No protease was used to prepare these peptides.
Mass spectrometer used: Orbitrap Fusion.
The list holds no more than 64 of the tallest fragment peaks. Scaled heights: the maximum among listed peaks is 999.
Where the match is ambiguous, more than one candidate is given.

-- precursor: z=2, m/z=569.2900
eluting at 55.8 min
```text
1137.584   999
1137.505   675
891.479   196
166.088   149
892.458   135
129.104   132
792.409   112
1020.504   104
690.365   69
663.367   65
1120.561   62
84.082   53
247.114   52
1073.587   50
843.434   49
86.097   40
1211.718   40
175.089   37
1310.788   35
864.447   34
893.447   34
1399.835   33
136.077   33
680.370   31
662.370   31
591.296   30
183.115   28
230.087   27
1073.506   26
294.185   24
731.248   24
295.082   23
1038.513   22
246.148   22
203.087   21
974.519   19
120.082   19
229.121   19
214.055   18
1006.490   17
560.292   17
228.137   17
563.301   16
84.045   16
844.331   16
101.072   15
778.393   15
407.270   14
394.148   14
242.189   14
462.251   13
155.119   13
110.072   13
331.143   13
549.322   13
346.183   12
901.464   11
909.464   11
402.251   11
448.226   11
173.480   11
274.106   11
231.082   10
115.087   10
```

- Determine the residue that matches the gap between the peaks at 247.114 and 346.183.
  The difference is 99.069, which corresponds to valine (V), residue mass 99.068.

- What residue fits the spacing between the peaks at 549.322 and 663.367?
  gap=114.045; residue=asparagine (N); residue mass=114.043

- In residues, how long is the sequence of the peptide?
  9 residues.

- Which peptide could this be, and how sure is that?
  #1 VM[Oxidation]VENFRNL, secure, 99%

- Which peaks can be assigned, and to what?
  1137.58,precursor
891.48,y7
792.41,y6
1020.50,y8-H2O
663.37,y5
247.11,b2
86.10,imm. L/I
183.12,b2-CH4SO
1038.51,y8
246.15,y2
974.52,y8-CH4SO
120.08,imm. F
229.12,y2-NH3
1006.49,b8
560.29,precursor-H2O 2+
228.14,y2-H2O
84.05,imm. E-H2O
549.32,y4
346.18,b3
402.25,y3

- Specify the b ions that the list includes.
  b2, b3 and b8.

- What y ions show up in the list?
  y2, y3, y4, y5, y6, y7 and y8.

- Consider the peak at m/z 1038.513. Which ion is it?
  The signal at m/z 1038.513 is annotated y8: the last 8 residues (MVENFRNL), charge 1+.

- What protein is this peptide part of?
  Zinc finger protein 226 (ZNF226, Q9NYT6), residues 36 to 44.